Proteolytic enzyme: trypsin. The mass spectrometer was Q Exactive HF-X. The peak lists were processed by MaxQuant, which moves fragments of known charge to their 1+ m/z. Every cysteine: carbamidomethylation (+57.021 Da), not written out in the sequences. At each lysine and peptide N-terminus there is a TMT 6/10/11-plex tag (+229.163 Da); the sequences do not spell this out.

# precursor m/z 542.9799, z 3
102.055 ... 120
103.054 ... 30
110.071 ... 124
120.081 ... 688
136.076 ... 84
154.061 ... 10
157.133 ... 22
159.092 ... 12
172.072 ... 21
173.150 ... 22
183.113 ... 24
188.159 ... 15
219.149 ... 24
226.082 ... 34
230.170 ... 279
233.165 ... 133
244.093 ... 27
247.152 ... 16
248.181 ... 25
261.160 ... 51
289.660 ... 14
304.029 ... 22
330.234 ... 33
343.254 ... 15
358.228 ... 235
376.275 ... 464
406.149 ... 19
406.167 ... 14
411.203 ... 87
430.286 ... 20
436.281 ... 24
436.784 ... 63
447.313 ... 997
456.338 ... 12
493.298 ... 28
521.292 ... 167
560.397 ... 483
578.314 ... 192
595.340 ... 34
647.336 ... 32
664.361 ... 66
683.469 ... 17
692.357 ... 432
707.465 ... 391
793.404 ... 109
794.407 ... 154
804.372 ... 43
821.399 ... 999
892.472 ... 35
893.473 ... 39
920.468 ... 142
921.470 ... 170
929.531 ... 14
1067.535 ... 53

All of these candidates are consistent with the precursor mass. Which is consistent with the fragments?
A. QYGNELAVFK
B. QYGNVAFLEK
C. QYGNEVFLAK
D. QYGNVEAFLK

Selected: C, QYGNEVFLAK.

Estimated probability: 0.99
Peak labels:
| m/z | ion |
|---|---|
| 376.275 | y1 |
| 447.313 | y2 |
| 560.397 | y3 |
| 707.465 | y4 |
| 358.228 | b1 |
| 521.292 | b2 |
| 578.314 | b3 |
| 692.357 | b4 |
| 821.399 | b5 |
| 920.468 | b6 |
| 1067.535 | b7 |
| 430.286 | y2-NH3 |
| 804.372 | b5-NH3 |
| 330.234 | a1 |
| 493.298 | a2 |
| 664.361 | a4 |
| 793.404 | a5 |
| 892.472 | a6 |
| 172.072 | int(GN) |
| 226.082 | int(NE-H2O) |
| 233.165 | int(FL-CO) |
| 244.093 | int(NE) |
| 261.160 | int(FL) |
| 102.055 | Imm-E |
| 120.081 | Imm-F |
| 136.076 | Imm-Y |
| 230.170 | tag ion |
| 893.473 | a6 13C |